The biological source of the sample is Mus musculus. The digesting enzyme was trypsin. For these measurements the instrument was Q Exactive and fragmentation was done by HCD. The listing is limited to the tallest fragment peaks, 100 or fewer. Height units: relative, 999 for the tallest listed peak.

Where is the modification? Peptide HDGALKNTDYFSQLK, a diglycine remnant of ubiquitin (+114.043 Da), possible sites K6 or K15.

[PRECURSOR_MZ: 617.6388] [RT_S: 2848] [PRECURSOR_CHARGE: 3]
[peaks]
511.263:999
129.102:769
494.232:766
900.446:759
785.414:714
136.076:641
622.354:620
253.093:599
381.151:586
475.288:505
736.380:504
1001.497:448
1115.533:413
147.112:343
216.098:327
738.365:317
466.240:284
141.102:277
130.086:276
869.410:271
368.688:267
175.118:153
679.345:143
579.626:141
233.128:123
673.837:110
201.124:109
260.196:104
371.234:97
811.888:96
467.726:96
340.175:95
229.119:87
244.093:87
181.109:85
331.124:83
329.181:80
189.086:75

The residue carrying it is K6: HDGALK[GG]NTDYFSQLK. The site that agrees with y5 at 622.354, y6 at 785.414 and y7 at 900.446 is K6 and not K15.

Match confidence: confident, 99%
Matched peaks: {"129.10": "y1-H2O", "130.09": "y1-NH3", "136.08": "Y immonium", "147.11": "y1", "216.10": "int. NT", "244.09": "int. DGA", "253.09": "b2", "260.20": "y2", "329.18": "int. SQL", "331.12": "int. NTD", "368.69": "b6++", "371.23": "y3-NH3", "381.15": "b4", "466.24": "a5", "467.73": "b8-NH3++", "475.29": "y4", "494.23": "b5", "622.35": "y5", "679.35": "y10++", "736.38": "b6", "785.41": "y6", "900.45": "y7", "1001.50": "y8", "1115.53": "y9"}